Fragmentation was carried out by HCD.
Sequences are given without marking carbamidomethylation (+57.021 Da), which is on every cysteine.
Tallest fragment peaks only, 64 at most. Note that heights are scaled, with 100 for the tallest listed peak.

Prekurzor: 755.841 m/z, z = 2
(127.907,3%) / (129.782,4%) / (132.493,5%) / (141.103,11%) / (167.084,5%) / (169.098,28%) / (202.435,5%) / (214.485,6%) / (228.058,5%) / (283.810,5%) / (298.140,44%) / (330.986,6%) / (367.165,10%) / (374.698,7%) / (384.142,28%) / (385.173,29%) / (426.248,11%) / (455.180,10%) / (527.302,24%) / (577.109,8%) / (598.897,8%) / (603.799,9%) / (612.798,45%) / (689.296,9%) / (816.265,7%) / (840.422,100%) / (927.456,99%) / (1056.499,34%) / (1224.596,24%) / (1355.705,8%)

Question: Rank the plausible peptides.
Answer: (ac)-DEPAESPSETPGPR
Conf.: 0.99

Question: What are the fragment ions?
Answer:
- internal PA-28, 141.103
- internal PA, 169.098
- internal EPA, 298.140
- b3, 384.142
- internal PAES, 385.173
- y4, 426.248
- b4, 455.180
- y12-18^2, 603.799
- y12^2, 612.798
- y8, 840.422
- y9, 927.456
- y10, 1056.499
- y12, 1224.596

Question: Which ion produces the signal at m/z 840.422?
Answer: The peak at m/z 840.422 is assigned to y8, which represents the last 8 residues (PSETPGPR), charge 1+.